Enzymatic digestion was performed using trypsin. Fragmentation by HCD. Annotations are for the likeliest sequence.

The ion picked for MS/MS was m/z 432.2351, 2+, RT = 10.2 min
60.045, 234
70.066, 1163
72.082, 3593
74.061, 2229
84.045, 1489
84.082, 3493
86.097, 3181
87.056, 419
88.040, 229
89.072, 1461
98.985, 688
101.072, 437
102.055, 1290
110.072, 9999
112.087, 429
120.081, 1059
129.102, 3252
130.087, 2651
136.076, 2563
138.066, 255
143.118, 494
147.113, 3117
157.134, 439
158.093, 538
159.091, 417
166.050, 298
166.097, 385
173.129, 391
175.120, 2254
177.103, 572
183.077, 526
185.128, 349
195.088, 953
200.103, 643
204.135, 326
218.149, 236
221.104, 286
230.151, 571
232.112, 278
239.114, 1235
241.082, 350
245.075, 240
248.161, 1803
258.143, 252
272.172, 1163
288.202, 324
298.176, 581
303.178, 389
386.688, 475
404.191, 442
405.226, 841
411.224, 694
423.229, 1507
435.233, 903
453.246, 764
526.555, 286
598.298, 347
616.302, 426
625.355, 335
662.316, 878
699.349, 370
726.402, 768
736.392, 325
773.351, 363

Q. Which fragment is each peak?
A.
147.113 → y1
248.161 → y2
411.224 → y3
625.355 → y5
726.402 → y6
239.114 → b2
453.246 → b4
129.102 → y1-H2O
130.087 → y1-NH3
230.151 → y2-H2O
221.104 → b2-H2O
435.233 → b4-H2O
598.298 → b5-H2O
699.349 → b6-H2O
423.229 → prec-H2O^2+
74.061 → imm. T
84.082 → imm. K-NH3
86.097 → imm. L/I
110.072 → imm. H
136.076 → imm. Y

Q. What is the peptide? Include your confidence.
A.
* HTTIYTK | secure, 98%

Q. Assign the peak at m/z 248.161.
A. At m/z 248.161: y2, corresponding to the last 2 residues (TK), charge 1+.

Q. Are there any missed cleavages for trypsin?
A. None present.

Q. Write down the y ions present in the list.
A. y1, y2, y3, y5 and y6.

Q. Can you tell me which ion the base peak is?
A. Identity of m/z 110.072: imm. H - the immonium ion of histidine.